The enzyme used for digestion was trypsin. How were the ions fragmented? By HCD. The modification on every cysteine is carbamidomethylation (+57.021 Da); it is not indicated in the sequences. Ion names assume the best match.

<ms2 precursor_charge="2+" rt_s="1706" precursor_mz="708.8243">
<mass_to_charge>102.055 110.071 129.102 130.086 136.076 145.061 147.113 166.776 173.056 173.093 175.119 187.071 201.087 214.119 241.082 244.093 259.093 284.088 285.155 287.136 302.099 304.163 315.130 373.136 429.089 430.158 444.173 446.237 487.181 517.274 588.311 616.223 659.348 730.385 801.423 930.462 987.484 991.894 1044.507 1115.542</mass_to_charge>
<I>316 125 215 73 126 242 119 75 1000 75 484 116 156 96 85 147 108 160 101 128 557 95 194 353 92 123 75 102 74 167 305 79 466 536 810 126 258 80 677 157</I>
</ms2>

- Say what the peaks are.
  {"y1 +R": 175.119, "y2 +E": 304.163, "y4 +AA": 446.237, "y5 +A": 517.274, "y6 +A": 588.311, "y7 +A": 659.348, "y8 +A": 730.385, "y9 +A": 801.423, "y10 +E": 930.462, "y11 +G": 987.484, "y12 +G": 1044.507, "y13 +A": 1115.542, "b1 +(+43.01)-E": 173.056, "b2 +E": 302.099, "b3 +A": 373.136, "b4 +G": 430.158, "b5 +G": 487.181, "b6 +E": 616.223, "y2-NH3": 287.136, "b2-H2O": 284.088, "a1": 145.061, "internal EA-CO": 173.093, "internal GE": 187.071, "internal EA": 201.087, "internal AAA": 214.119, "internal GGE": 244.093, "internal AAAA": 285.155, "internal EAGG": 315.130, "imm(E)": 102.055}

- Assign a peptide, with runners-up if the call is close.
  - (+43.01)-EEAGGEAAAAAAAER, probability 99%

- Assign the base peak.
  m/z 173.056 is labelled b1, which refers to the first residue (E), charge 1+.

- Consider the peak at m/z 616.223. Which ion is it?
  The signal at m/z 616.223 corresponds to b6, namely the first 6 residues (EEAGGE), charge 1+.

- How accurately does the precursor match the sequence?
  The calculated m/z equals 708.8211; accordingly, the error equals +4.5 ppm.

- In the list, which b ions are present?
  b1, b2, b3, b4, b5 and b6.